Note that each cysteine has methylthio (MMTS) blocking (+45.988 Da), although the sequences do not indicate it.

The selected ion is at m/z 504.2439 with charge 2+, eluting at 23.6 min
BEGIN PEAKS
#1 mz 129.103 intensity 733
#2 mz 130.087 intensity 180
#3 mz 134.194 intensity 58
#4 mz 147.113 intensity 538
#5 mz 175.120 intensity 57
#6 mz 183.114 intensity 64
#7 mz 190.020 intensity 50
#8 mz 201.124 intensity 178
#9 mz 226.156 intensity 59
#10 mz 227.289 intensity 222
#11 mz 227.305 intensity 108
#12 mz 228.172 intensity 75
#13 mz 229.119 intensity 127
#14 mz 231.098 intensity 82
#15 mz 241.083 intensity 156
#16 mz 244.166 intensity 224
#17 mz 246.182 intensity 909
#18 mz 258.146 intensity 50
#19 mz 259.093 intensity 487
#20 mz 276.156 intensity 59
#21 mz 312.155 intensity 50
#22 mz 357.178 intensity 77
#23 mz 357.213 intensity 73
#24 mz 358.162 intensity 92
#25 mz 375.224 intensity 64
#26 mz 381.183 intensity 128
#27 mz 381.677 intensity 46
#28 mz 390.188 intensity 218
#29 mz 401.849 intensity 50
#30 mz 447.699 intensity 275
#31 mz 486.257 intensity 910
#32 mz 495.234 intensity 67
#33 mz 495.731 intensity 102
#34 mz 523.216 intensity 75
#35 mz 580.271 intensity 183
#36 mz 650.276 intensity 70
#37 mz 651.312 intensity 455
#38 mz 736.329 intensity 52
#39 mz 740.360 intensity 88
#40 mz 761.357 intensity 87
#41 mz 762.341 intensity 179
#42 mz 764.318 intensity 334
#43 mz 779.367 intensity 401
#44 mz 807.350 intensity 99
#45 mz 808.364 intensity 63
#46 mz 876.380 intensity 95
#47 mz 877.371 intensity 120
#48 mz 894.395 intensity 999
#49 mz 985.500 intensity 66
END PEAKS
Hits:
1. IDQAAENPK, carrying a sodium ion in place of a proton (+21.982 Da) at an undetermined site - probable, 90%
Ion assignments:
BEGIN PEAKS
#1 mz 129.103 intensity 733 y1-H2O
#2 mz 130.087 intensity 180 y1-NH3
#3 mz 134.194 intensity 58 none
#4 mz 147.113 intensity 538 y1
#5 mz 175.120 intensity 57 none
#6 mz 183.114 intensity 64 none
#7 mz 190.020 intensity 50 none
#8 mz 201.124 intensity 178 a2
#9 mz 226.156 intensity 59 y2-H2O
#10 mz 227.289 intensity 222 none
#11 mz 227.305 intensity 108 none
#12 mz 228.172 intensity 75 none
#13 mz 229.119 intensity 127 b2
#14 mz 231.098 intensity 82 none
#15 mz 241.083 intensity 156 none
#16 mz 244.166 intensity 224 y2
#17 mz 246.182 intensity 909 none
#18 mz 258.146 intensity 50 none
#19 mz 259.093 intensity 487 none
#20 mz 276.156 intensity 59 none
#21 mz 312.155 intensity 50 none
#22 mz 357.178 intensity 77 b3
#23 mz 357.213 intensity 73 none
#24 mz 358.162 intensity 92 none
#25 mz 375.224 intensity 64 none
#26 mz 381.183 intensity 128 y7-H2O(2+)
#27 mz 381.677 intensity 46 y7-NH3(2+)
#28 mz 390.188 intensity 218 y7(2+)
#29 mz 401.849 intensity 50 none
#30 mz 447.699 intensity 275 y8(2+)
#31 mz 486.257 intensity 910 none
#32 mz 495.234 intensity 67 precursor-H2O(2+)
#33 mz 495.731 intensity 102 precursor-NH3(2+)
#34 mz 523.216 intensity 75 none
#35 mz 580.271 intensity 183 y5
#36 mz 650.276 intensity 70 b6
#37 mz 651.312 intensity 455 y6
#38 mz 736.329 intensity 52 a7
#39 mz 740.360 intensity 88 none
#40 mz 761.357 intensity 87 y7-H2O
#41 mz 762.341 intensity 179 y7-NH3
#42 mz 764.318 intensity 334 b7
#43 mz 779.367 intensity 401 y7
#44 mz 807.350 intensity 99 none
#45 mz 808.364 intensity 63 none
#46 mz 876.380 intensity 95 y8-H2O
#47 mz 877.371 intensity 120 y8-NH3
#48 mz 894.395 intensity 999 y8
#49 mz 985.500 intensity 66 none
END PEAKS

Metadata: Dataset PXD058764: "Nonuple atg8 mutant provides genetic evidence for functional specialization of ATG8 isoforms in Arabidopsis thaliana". This one is from Arabidopsis thaliana. Sample details: strain: Col-0; material: seedlings, 7-day-old; extract: streptavidin pull-down of biotinylated proteins, on-bead trypsin digest. Digestion protease: trypsin. Data were collected with HCD fragmentation on Orbitrap Exploris 480.